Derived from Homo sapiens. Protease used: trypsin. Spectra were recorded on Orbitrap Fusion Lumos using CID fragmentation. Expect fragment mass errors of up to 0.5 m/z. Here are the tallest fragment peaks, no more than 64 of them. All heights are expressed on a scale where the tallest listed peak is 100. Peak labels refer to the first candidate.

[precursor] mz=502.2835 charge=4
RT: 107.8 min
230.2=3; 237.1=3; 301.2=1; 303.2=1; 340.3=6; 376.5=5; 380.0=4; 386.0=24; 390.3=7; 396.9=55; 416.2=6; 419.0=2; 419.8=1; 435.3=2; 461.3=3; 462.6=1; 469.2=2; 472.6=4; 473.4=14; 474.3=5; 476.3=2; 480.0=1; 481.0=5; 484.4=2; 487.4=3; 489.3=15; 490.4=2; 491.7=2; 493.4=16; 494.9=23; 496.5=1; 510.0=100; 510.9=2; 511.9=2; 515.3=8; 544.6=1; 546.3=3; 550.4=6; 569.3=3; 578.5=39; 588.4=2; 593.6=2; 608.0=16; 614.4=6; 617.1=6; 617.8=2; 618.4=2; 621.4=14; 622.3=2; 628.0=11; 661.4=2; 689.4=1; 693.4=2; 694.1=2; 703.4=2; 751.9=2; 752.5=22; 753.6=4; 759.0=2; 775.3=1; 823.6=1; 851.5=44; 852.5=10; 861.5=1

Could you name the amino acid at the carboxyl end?
K (lysine).

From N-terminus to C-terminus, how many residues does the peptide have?
The peptide is 12 residues long.

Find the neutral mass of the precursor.
M = (m/z − 1.00728) × 4 = 2005.105 Da.

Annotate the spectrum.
[(376.5, "y1"), (386.0, "y7^3"), (396.9, "y4^2"), (461.3, "y5^2"), (473.4, "y2"), (494.9, "b6^2"), (510.0, "y6^2"), (578.5, "y7^2"), (608.0, "b8^2"), (621.4, "b3"), (622.3, "b3 iso1"), (628.0, "y8^2"), (752.5, "b4"), (753.6, "b4 iso1"), (851.5, "b5"), (852.5, "b5 iso1")]

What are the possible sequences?
[TMT6plex]-MLFMVHPEYRPK[TMT6plex], probability 99%

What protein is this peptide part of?
Casein kinase II subunit beta (CSNK2B, P67870), residues 166 to 177.

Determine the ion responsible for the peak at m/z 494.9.
m/z 494.9 represents b6^2, namely the first 6 residues (MLFMVH), charge 2+.